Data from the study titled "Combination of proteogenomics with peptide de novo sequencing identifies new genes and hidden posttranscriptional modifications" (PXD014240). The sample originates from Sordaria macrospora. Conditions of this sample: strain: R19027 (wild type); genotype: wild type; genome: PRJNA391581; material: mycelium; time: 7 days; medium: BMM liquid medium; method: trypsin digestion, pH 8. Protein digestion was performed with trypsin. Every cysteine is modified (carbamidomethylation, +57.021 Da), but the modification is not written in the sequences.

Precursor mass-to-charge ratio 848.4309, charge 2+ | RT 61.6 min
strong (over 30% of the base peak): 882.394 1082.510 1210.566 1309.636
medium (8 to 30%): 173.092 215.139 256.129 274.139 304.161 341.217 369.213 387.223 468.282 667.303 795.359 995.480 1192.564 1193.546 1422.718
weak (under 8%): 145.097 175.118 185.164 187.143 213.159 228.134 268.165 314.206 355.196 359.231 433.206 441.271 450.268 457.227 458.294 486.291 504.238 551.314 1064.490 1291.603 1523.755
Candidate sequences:
  TATLVQSLSQYAEER (0.99)
Modified residues: none
Elemental formula: C72H118N20O27
Calculated mass: 1694.8475 Da
Mass error: -0.2 ppm
Matched intensity: 96%
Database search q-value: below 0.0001
Annotation: y1 (175.118), y2 (304.161), y3 (433.206), y4 (504.238), y5 (667.303), y6 (795.359), y7 (882.394), y8 (995.480), y9 (1082.510), y10 (1210.566), y11 (1309.636), y12 (1422.718), y13 (1523.755), b2 (173.092), b3 (274.139), b4 (387.223), b5 (486.291), y9-H2O (1064.490), y10-H2O (1192.564), y10-NH3 (1193.546), b3-H2O (256.129), b4-H2O (369.213), b5-H2O (468.282), a2 (145.097), a4 (359.231), a5 (458.294), int LV-CO (185.164), int TL-CO (187.143), int LV (213.159), int TL (215.139), int VQ (228.134), int TLV (314.206), int LVQ (341.217)